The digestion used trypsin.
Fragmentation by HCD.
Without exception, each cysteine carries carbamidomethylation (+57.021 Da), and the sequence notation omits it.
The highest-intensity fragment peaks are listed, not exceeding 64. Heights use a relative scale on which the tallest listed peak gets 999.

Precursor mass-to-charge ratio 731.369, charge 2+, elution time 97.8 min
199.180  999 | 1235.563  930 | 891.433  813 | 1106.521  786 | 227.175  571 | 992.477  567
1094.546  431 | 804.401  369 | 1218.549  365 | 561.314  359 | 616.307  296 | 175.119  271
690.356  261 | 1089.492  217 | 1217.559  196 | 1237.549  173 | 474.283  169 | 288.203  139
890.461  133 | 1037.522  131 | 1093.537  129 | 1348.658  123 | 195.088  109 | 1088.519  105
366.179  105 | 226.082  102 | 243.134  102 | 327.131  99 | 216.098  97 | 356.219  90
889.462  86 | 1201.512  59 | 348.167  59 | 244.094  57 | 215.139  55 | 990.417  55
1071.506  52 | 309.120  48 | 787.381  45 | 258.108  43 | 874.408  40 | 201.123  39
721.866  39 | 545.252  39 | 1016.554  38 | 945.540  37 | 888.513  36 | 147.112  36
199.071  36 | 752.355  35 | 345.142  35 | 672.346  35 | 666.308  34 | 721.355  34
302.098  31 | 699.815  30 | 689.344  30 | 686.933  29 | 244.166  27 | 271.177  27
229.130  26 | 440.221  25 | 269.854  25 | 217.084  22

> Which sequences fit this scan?
LLENTSNESWLR (high)

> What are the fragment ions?
y1+ 175.119
internal ES-H2O 199.071
a2+ 199.180
internal LE-CO 215.139
internal NT 216.098
internal ES 217.084
internal EN-H2O 226.082
b2+ 227.175
internal LE 243.134
internal EN 244.094
y2-NH3+ 271.177
y2+ 288.203
internal ENT-H2O 327.131
internal ENT 345.142
b3+ 356.219
y3+ 474.283
y9-NH3++ 545.252
y4+ 561.314
y11-NH3++ 666.308
y5-H2O+ 672.346
y5+ 690.356
y6-NH3+ 787.381
y6+ 804.401
y7-NH3+ 874.408
y7+ 891.433
y8+ 992.477
y9-H2O+ 1088.519
y9-NH3+ 1089.492
y9+ 1106.521
y10-H2O+ 1217.559
y10-NH3+ 1218.549
y10+ 1235.563
y11+ 1348.658

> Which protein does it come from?
L-glutamate gamma-semialdehyde dehydrogenase (B9G79_12515, A0A1Z3NA48, Bdellovibrio bacteriovorus), residues 418 to 429 (not unique: other genes encoding it, 1).

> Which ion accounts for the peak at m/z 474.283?
m/z 474.283: y3+, the last 3 residues (WLR), charge 1+.

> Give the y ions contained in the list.
y1, y2, y3, y4, y5, y6, y7, y8, y9, y10 and y11.

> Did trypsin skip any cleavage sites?
The peptide contains none.